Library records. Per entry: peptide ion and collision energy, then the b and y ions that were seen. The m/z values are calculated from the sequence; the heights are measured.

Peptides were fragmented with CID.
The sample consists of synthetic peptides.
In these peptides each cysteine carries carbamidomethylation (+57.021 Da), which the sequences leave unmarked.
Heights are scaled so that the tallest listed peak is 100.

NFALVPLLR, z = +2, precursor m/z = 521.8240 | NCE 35
[175.119,3.15] = y_1
[262.119,42.92] = b_2
[288.203,0.73] = y_2
[299.208,0.24] = y_5^2
[333.156,50.44] = b_3
[355.750,0.13] = y_6^2
[391.268,0.36] = y_7^2
[401.287,1.31] = y_3
[446.240,55.66] = b_4
[464.803,3.14] = y_8^2
[498.340,72.95] = y_4
[545.308,43.24] = b_5
[597.408,87.11] = y_5
[642.361,0.49] = b_6
[710.492,65.97] = y_6
[755.445,0.41] = b_7
[781.529,100.00] = y_7
[868.529,2.03] = b_8

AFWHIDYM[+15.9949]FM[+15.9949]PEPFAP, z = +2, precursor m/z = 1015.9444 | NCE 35
[431.229,3.58] = y_4
[542.251,5.26] = b_4
[560.271,0.82] = y_5
[657.324,3.29] = y_6
[770.362,3.66] = b_6
[804.360,1.21] = y_7
[849.360,3.90] = b_13^2
[922.894,13.60] = b_14^2
[933.425,4.42] = b_7
[958.413,100.00] = b_15^2
[1080.461,2.70] = b_8
[1098.464,0.80] = y_9
[1227.529,3.51] = b_9
[1261.527,0.65] = y_10
[1374.565,11.94] = b_10
[1376.554,1.68] = y_11
[1471.617,0.71] = b_11
[1600.660,9.65] = b_12
[1697.713,1.49] = b_13
[1844.781,0.93] = b_14

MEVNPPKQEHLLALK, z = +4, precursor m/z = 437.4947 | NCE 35
[147.113,1.57] = y_1
[222.663,0.10] = y_4^2
[260.197,0.84] = y_2
[261.090,11.22] = b_2
[279.205,1.40] = y_5^2
[317.859,0.11] = y_8^3
[331.234,2.07] = y_3
[347.734,1.87] = y_6^2
[360.159,0.99] = b_3
[392.908,0.68] = y_10^3
[397.526,8.28] = b_10^3
[412.255,0.24] = y_7^2
[444.318,4.57] = y_4
[462.734,0.09] = b_8^2
[463.273,12.10] = y_12^3
[472.915,1.84] = b_12^3
[474.202,1.18] = b_4
[476.285,0.40] = y_8^2
[496.296,1.11] = y_13^3
[496.594,100.00] = b_13^3
[527.255,0.03] = b_9^2
[557.402,14.12] = y_5
[588.859,4.89] = y_10^2
[595.785,6.08] = b_10^2
[637.385,53.42] = y_11^2
[652.327,0.68] = b_11^2
[668.307,0.05] = b_6
[694.406,16.94] = y_12^2
[694.461,16.94] = y_6
[708.869,1.01] = b_12^2
[744.387,6.99] = b_13^2
[796.402,0.02] = b_7
[823.504,0.06] = y_7
[924.461,0.03] = b_8
[951.562,0.13] = y_8
[1053.503,0.10] = b_9
[1079.657,0.02] = y_9
[1176.710,0.02] = y_10

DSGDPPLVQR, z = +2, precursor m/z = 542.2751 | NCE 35
[175.119,3.77] = y_1
[203.066,8.52] = b_2
[260.088,2.32] = b_3
[303.178,8.56] = y_2
[306.695,1.66] = y_5^2
[355.221,93.90] = y_6^2
[375.115,60.55] = b_4
[402.246,8.45] = y_3
[412.735,2.05] = y_7^2
[441.246,7.34] = y_8^2
[472.167,3.73] = b_5
[484.762,2.13] = y_9^2
[515.330,1.69] = y_4
[569.220,0.45] = b_6
[612.383,8.03] = y_5
[682.304,5.02] = b_7
[709.436,100.00] = y_6
[781.373,6.95] = b_8
[824.462,2.84] = y_7
[881.484,5.93] = y_8
[909.431,1.99] = b_9

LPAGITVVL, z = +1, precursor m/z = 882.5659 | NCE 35
[282.181,1.94] = b_3
[330.239,0.03] = y_3
[339.203,23.41] = b_4
[431.286,0.52] = y_4
[452.287,21.24] = b_5
[544.370,0.48] = y_5
[553.334,11.92] = b_6
[601.392,1.35] = y_6
[652.403,92.82] = b_7
[672.429,0.79] = y_7
[751.471,100.00] = b_8
[769.482,6.72] = y_8

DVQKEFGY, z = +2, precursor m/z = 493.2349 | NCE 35
[182.081,14.25] = y_1
[215.103,30.03] = b_2
[236.132,0.04] = b_4^2
[239.103,17.61] = y_2
[322.158,0.19] = y_5^2
[343.161,13.37] = b_3
[374.187,0.25] = b_6^2
[386.171,44.26] = y_3
[386.187,44.26] = y_6^2
[402.698,2.56] = b_7^2
[435.721,4.06] = y_7^2
[471.256,3.41] = b_4
[515.214,2.49] = y_4
[600.299,10.38] = b_5
[643.309,43.90] = y_5
[747.367,29.93] = b_6
[771.367,100.00] = y_6
[804.389,23.73] = b_7
[870.436,0.02] = y_7

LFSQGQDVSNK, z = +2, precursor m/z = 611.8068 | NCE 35
[261.156,27.00] = y_2
[261.160,27.00] = b_2
[348.188,36.84] = y_3
[348.192,36.84] = b_3
[374.185,0.26] = y_7^2
[438.215,1.12] = y_8^2
[447.256,12.24] = y_4
[476.250,5.49] = b_4
[481.731,29.03] = y_9^2
[533.272,2.33] = b_5
[555.265,15.82] = y_10^2
[562.283,12.79] = y_5
[661.330,4.43] = b_6
[690.342,10.31] = y_6
[747.363,48.10] = y_7
[776.357,8.25] = b_7
[875.422,29.20] = y_8
[875.426,29.20] = b_8
[962.454,100.00] = y_9
[962.458,100.00] = b_9
[1076.501,2.72] = b_10
[1109.522,1.45] = y_10

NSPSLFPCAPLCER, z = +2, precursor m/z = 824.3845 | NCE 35
[299.135,0.27] = b_3
[304.162,0.34] = y_2
[386.167,0.46] = b_4
[453.202,0.45] = y_7^2
[464.192,4.08] = y_3
[499.251,3.33] = b_5
[501.728,0.84] = y_8^2
[575.263,1.51] = y_9^2
[577.276,0.22] = y_4
[631.805,0.70] = y_10^2
[646.320,16.38] = b_6
[674.329,10.70] = y_5
[675.321,2.98] = y_11^2
[723.847,66.11] = y_12^2
[743.372,0.68] = b_7
[745.366,2.87] = y_6
[767.363,3.78] = y_13^2
[903.403,0.96] = b_8
[905.397,2.06] = y_7
[974.440,4.80] = b_9
[1002.450,100.00] = y_8
[1071.493,0.15] = b_10
[1149.518,29.10] = y_9
[1184.577,0.79] = b_11
[1262.602,2.05] = y_10
[1344.608,0.51] = b_12
[1349.634,0.76] = y_11
[1446.687,1.26] = y_12
[1473.650,0.89] = b_13